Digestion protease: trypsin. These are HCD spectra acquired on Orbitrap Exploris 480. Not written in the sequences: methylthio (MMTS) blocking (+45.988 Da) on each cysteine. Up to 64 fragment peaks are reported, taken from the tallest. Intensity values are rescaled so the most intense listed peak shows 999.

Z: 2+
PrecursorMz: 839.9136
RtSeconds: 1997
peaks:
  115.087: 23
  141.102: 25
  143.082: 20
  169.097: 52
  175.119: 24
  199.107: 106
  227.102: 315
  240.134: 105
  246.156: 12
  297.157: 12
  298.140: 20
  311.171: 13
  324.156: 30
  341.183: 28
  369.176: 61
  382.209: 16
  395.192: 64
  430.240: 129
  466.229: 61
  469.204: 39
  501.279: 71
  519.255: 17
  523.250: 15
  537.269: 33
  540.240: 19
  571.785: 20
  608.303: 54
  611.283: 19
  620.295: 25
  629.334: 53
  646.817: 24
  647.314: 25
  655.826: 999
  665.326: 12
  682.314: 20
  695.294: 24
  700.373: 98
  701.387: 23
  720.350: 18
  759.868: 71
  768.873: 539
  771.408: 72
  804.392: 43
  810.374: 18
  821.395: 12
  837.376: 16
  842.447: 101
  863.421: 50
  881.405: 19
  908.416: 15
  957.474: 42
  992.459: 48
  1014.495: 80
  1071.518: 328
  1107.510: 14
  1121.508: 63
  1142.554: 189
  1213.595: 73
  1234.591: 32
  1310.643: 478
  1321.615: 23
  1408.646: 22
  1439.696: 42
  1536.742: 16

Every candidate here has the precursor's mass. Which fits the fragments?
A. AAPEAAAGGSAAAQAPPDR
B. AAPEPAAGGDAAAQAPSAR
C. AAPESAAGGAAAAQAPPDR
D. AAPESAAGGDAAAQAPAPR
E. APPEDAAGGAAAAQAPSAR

Pick B, AAPEPAAGGDAAAQAPSAR. Ion matches (b and y): 11 for A, 30 for B, 11 for C, 11 for D and 13 for E.

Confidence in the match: almost certain
Interpreted peaks: y15++ (655.826), y17++ (768.873), y15 (1310.643), y12 (1071.518), int(PE) (227.102), y13 (1142.554), y4 (430.240), int(PE-CO) (199.107), b3 (240.134), y9 (842.447), y7 (700.373), y11 (1014.495), y14 (1213.595), y8 (771.408), y5 (501.279), y17-H2O++ (759.868), int(APEP) (395.192), b5 (466.229), b4 (369.176), b7 (608.303), y6 (629.334), int(AP) (169.097), y18++ (804.392), y16 (1439.696), y10 (957.474), int(PAAGGD) (469.204), b6 (537.269), int(PEP) (324.156), a4 (341.183), int(AP-CO) (141.102), b8-H2O (647.314), y1 (175.119), y15-H2O++ (646.817), a2 (115.087), b2 (143.082), y13++ (571.785), int(APE) (298.140), y16++ (720.350), b6-H2O (519.255), b10 (837.376), y17 (1536.742), int(PEPAAG) (523.250), b11 (908.416), y2 (246.156), b8 (665.326), int(QAP) (297.157)
Likely also present: GSQSSLEEGSVTGSEAR, charge 2, m/z 840.89; its peaks: y9 (863.421), y10 (992.459), y11 (1121.508), y12 (1234.591), y13 (1321.615), y14 (1408.646)